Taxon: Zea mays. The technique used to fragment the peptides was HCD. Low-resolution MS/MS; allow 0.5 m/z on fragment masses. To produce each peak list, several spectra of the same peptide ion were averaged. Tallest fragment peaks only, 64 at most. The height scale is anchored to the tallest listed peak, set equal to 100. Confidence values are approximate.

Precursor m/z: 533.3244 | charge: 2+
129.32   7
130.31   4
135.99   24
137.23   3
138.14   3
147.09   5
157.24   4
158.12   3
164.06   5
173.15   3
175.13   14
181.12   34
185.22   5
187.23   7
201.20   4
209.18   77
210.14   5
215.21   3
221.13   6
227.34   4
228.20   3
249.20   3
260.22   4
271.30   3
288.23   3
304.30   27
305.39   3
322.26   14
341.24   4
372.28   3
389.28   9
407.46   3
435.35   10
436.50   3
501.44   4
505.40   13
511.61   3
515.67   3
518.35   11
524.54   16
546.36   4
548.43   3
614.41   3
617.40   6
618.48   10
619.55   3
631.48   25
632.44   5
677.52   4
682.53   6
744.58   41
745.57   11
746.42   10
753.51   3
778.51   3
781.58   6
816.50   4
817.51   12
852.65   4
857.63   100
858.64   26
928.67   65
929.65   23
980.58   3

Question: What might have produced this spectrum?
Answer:
- HALLLETLR (prob. 99%)

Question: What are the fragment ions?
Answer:
175.13	y1
288.23	y2
389.28	y3
518.35	y4
631.48	y5
744.58	y6
857.63	y7
928.67	y8
209.18	b2
322.26	b3
435.35	b4
548.43	b5
677.52	b6
778.51	b7
157.24	y1-H2O
271.30	y2-NH3
372.28	y3-NH3
501.44	y4-NH3
614.41	y5-NH3
304.30	b3-H2O
181.12	a2
524.54	precursor-H2O^2+
436.50	b4 M+1
632.44	y5 M+1
745.57	y6 M+1
858.64	y7 M+1
929.65	y8 M+1

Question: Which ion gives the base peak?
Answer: The signal at m/z 857.63 corresponds to y7, namely the last 7 residues (LLLETLR), charge 1+.

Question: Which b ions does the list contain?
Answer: b2, b3, b4, b5, b6 and b7.

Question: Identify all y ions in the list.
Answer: y1, y2, y3, y4, y5, y6, y7 and y8.

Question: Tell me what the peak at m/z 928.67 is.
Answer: The signal at m/z 928.67 is annotated y8: the last 8 residues (ALLLETLR), charge 1+.